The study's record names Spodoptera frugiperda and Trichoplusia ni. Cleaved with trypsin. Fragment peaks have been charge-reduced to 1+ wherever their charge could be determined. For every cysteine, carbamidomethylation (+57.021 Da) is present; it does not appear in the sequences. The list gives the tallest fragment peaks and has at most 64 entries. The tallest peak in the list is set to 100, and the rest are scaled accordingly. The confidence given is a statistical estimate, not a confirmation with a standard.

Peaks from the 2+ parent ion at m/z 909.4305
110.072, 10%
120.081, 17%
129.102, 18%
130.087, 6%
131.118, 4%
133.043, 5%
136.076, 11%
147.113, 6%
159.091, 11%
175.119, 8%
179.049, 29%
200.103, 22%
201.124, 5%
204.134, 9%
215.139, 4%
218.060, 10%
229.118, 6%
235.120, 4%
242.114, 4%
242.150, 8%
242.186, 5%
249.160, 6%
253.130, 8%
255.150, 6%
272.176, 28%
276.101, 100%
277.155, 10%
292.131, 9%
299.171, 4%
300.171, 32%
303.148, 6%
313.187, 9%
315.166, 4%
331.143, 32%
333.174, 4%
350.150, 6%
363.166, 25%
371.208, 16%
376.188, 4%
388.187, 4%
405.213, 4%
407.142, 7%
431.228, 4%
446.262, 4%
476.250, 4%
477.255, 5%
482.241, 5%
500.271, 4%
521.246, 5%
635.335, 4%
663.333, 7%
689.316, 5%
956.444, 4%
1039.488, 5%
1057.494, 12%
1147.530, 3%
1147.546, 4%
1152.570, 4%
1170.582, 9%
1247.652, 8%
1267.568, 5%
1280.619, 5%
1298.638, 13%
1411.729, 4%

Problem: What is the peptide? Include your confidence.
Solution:
1. IQGLYEDHTLQIMPC (0.99)

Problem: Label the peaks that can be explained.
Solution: 276.101 y2+, 179.049 y1+, 1298.638 b11+, 1057.494 b9+, 136.076 imm. Y, 110.072 imm. H, 1170.582 b10+, 242.150 b2+, 407.142 y3+, 1280.619 b11-H2O+, 1039.488 b9-H2O+, 133.043 imm. C(cam), 299.171 b3+, 1411.729 b12+, 956.444 b8+, 1152.570 b10-H2O+

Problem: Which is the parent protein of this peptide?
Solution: DnaJ homolog l(2)tid, mitochondrial (LOC126911011, A0A9R0DRU7, Spodoptera frugiperda), residues 361 to 375; number of other genes with the same peptide: 1.

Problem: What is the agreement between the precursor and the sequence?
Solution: m/z calculated: 909.4317. Resulting error: -1.3 ppm.

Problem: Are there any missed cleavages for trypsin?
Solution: No, none.

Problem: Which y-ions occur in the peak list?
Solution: y1, y2 and y3.